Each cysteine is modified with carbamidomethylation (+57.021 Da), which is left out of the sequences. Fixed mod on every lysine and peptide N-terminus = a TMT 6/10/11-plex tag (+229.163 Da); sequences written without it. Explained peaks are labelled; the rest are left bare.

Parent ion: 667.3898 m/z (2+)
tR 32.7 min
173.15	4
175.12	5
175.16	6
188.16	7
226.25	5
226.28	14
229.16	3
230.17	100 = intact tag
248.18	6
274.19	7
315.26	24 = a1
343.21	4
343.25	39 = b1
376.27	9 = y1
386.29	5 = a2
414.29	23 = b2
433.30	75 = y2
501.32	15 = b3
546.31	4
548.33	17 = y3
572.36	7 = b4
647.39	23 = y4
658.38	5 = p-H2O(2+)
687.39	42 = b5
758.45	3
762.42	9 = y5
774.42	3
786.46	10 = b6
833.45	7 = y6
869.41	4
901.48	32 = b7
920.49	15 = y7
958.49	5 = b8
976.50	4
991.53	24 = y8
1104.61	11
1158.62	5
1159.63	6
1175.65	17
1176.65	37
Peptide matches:
* LASADVN[Deamidated]GK | 99%
Molecular formula: C52[13C]8H102N12[15N]2O19
Monoisotopic mass: 1332.7655 Da
Precursor mass error: -0.3 ppm
Explained intensity: 76%
Bonds covered: 8 of 8
Organism: Homo sapiens
Measured neutral mass: 1332.765 Da
Order taken from the database: none

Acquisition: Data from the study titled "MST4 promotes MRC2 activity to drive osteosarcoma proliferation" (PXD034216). Organism: Homo sapiens. Experimental condition: strain: SaOS-2; material: osteosarcoma cells; tmt mix: MST4 overexpression and empty vector control, three replicates each. Digestion of the proteins employed trypsin. MS2 spectra: HCD, acquired on Orbitrap Fusion.